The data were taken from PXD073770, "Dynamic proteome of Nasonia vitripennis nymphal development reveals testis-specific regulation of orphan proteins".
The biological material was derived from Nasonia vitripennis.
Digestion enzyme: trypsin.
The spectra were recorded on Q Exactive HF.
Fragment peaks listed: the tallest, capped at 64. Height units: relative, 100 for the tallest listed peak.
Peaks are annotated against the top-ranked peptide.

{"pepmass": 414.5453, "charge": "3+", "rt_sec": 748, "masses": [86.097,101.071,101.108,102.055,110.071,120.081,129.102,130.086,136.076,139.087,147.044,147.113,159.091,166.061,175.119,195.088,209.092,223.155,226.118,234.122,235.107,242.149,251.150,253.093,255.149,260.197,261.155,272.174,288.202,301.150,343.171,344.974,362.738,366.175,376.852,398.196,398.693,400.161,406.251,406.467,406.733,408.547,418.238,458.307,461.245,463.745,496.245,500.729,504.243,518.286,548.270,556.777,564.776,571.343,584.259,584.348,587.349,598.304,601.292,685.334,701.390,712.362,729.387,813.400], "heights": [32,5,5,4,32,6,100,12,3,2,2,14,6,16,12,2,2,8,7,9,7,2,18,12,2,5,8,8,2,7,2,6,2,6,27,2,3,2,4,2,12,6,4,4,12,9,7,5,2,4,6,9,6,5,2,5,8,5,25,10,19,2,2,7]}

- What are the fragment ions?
  147.113  y1
261.155  y2
504.243  y4
601.292  y5
301.150  y5++
729.387  y6
496.245  y8++
564.776  y9++
376.852  y9+++
251.150  b2
366.175  b3
129.102  y1-H2O
130.086  y1-NH3
712.362  y6-NH3
223.155  a2
408.547  precursor-H2O+++
400.161  int. HDF
86.097  imm L/I
101.108  imm K
102.055  imm E
110.071  imm H
120.081  imm F

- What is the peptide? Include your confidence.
  IHDFKPNENK (90%)